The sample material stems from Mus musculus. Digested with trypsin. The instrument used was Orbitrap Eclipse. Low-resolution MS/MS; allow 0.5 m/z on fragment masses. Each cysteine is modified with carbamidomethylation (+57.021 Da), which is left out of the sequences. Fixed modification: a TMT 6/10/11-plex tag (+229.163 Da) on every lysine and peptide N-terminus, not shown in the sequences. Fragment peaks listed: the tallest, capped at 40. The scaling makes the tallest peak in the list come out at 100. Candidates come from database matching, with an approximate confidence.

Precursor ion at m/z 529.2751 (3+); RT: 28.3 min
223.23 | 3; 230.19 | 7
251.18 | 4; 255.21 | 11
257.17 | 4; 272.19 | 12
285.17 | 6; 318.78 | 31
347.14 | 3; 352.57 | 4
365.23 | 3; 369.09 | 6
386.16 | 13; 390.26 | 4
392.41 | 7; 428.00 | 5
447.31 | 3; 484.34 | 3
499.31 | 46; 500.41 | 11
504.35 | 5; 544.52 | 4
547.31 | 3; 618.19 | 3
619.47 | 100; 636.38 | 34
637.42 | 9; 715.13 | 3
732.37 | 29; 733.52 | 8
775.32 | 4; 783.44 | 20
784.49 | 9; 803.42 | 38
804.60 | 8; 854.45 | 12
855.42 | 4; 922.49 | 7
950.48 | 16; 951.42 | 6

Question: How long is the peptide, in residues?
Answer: Its length is 12 residues.

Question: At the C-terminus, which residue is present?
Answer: Arginine, symbol R.

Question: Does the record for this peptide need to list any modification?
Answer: No, nothing to report.

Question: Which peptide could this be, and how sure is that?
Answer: CGGDIAFHLNPR
Conf.: confident, 99%

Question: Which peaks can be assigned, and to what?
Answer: y_2-NH3 255.21, y_2 272.19, y_5²⁺ 318.78, y_3 386.16, b_1 390.26, y_6²⁺ 392.41, y_7²⁺ 428.00, b_2 447.31, y_8²⁺ 484.34, y_4 499.31, y_4+i 500.41, b_3 504.35, b_8²⁺ 544.52, y_5 636.38, y_5+i 637.42, b_5 732.37, b_5+i 733.52, y_6 783.44, y_6+i 784.49, b_6 803.42, b_6+i 804.60, y_7 854.45, y_7+i 855.42, b_7 950.48, b_7+i 951.42